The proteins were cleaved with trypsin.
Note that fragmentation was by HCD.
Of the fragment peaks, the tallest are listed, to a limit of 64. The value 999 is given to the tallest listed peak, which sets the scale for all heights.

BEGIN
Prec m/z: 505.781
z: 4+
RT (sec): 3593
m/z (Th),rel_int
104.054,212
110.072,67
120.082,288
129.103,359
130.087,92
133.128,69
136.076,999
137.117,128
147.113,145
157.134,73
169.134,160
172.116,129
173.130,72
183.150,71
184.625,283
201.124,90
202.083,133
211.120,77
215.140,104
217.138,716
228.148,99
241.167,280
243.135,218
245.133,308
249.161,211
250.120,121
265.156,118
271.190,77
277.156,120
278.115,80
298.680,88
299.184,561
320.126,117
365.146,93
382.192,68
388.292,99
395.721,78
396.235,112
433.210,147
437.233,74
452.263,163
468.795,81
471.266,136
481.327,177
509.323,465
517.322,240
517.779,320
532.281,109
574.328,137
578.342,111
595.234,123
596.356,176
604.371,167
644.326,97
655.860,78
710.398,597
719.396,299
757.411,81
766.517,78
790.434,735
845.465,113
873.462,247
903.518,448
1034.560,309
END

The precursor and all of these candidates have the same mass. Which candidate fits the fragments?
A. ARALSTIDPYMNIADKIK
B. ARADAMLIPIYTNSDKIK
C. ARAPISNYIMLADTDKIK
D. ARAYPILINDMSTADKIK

Answer: C

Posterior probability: 99%
Assigned peaks: 147.11 y1+ | 388.29 y3+ | 604.37 y5+ | 719.40 y6+ | 790.43 y7+ | 395.72 y7++ | 903.52 y8+ | 452.26 y8++ | 1034.56 y9+ | 517.78 y9++ | 574.33 y10++ | 655.86 y11++ | 228.15 b2+ | 299.18 b3+ | 396.24 b4+ | 509.32 b5+ | 596.36 b6+ | 298.68 b6++ | 710.40 b7+ | 873.46 b8+ | 437.23 b8++ | 129.10 y1-H2O+ | 130.09 y1-NH3+ | 211.12 b2-NH3+ | 578.34 b6-H2O+ | 271.19 a3+ | 481.33 a5+ | 845.47 a8+ | 173.13 int IS-CO | 201.12 int IS | 202.08 int SN | 217.14 int IM-CO | 245.13 int IM | 249.16 int YI-CO | 250.12 int NY-CO | 277.16 int YI | 278.12 int NY | 365.15 int SNY | 104.05 imm M | 136.08 imm Y